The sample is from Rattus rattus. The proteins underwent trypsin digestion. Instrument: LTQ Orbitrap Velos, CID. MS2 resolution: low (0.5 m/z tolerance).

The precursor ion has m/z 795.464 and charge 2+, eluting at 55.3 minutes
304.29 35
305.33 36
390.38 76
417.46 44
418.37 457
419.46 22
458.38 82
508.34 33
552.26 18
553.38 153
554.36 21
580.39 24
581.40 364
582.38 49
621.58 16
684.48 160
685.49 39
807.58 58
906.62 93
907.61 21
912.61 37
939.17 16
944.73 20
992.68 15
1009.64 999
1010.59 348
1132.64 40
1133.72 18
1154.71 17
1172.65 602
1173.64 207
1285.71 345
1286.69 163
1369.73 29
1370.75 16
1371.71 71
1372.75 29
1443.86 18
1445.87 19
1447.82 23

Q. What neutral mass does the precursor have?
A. It comes to 1588.913 Da, via (m/z − 1.00728) × 2.

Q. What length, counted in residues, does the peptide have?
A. A total of 11 residues.

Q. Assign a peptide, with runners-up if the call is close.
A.
1) [+304.2054]-LYPEVPEILGR | confident

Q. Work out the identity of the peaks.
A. a1 390.38, b1 418.37, b1 13C 419.46, y4 458.38, a2 553.38, b2 581.40, b2 13C 582.38, y6 684.48, y6 13C 685.49, b4 807.58, b5 906.62, b5 13C 907.61, y8 912.61, y9 1009.64, y9 13C 1010.59, b7 1132.64, b7 13C 1133.72, y10-H2O 1154.71, y10 1172.65, y10 13C 1173.64